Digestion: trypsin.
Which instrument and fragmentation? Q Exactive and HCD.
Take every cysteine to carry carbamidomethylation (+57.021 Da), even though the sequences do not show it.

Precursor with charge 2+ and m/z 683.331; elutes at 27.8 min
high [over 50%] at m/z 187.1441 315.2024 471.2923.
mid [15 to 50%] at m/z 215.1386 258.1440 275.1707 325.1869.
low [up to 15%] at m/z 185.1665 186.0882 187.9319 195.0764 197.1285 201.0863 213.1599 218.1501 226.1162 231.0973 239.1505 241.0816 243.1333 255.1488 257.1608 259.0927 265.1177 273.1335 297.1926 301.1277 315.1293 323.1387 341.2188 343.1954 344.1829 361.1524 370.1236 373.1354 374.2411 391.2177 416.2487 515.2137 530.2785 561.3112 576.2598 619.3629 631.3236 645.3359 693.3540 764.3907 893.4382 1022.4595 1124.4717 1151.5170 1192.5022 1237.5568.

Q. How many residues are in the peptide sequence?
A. Residues: 12.

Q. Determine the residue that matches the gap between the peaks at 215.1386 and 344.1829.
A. Delta = 129.0443; match: glutamate (E) (residue mass 129.0426).

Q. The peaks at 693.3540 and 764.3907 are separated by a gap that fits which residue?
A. Difference 71.0367, in line with alanine (A) (residue mass 71.0371).

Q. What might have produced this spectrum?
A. TLEEEANYTPAK, high, 99%

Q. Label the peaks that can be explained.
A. 186.0882: int. AN | 187.1441: a2+ | 197.1285: b2-H2O+ | 201.0863: int. EA | 215.1386: b2+ | 218.1501: y2+ | 231.0973: int. EE-CO | 241.0816: int. EE-H2O | 243.1333: int. LE | 259.0927: int. EE | 265.1177: int. YT | 297.1926: y3-H2O+ | 315.1293: int. EAN | 315.2024: y3+ | 344.1829: b3+ | 416.2487: y4+ | 561.3112: y5-H2O+ | 576.2598: y10++ | 693.3540: y6+ | 764.3907: y7+ | 893.4382: y8+ | 1022.4595: y9+ | 1151.5170: y10+